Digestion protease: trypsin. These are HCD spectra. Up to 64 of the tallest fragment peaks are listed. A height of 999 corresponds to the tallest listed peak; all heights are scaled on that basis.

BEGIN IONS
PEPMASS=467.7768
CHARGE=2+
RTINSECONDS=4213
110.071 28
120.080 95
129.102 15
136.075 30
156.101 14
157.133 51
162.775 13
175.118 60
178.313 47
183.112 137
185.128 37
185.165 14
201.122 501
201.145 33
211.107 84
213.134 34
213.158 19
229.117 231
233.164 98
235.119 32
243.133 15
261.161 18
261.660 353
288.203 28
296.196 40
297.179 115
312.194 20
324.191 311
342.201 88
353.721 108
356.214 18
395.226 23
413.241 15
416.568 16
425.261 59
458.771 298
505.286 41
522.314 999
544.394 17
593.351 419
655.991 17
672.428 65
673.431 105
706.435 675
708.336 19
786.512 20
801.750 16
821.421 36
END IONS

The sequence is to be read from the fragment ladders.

Precursor m/z = 467.7768, charge = 2+, neutral mass = 933.539 Da.

y ladder as read from the C-terminus, with water plus a proton (19.018) as the base:
y1 175.118: +156.100 = R
y2 288.203: +113.085 = L/I
y3 425.261: +137.058 = H
y4 522.314: +97.053 = P
y5 593.351: +71.037 = A
y6 706.435: +113.084 = L/I
Difference between MH+ and the last y ion: 228.11 = a gap that could be D + L/I, or E + V, or M + P

From the N-terminus, the b series, with one proton (1.007) as its origin:
b2 229.117: +228.110 = a gap that could be D + L/I, or E + V, or M + P
b3 342.201: +113.084 = L/I
b4 413.241: +71.040 = A

Reading, N- to C-terminus: (228.110 Da)LAPHLR (unresolved stretches are given as masses). Leu and Ile weigh the same, so both are written L.

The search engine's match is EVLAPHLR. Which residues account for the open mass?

228.110 Da is EV, whose residues add up to 228.111.
The peptide's calculated mass is 933.540 Da.

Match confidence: 0.99
What each peak is:
* 110.071 = immonium H
* 157.133 = int LA-CO
* 175.118 = y_1
* 185.128 = int LA
* 185.165 = int VL-CO
* 201.122 = a_2
* 211.107 = b_2-H2O
* 213.158 = int VL
* 229.117 = b_2
* 235.119 = int PH
* 261.660 = y_4 2+
* 288.203 = y_2
* 297.179 = y_5 2+
* 324.191 = b_3-H2O
* 342.201 = b_3
* 353.721 = y_6 2+
* 395.226 = b_4-H2O
* 413.241 = b_4
* 425.261 = y_3
* 458.771 = prec-H2O 2+
* 505.286 = y_4-NH3
* 522.314 = y_4
* 593.351 = y_5
* 706.435 = y_6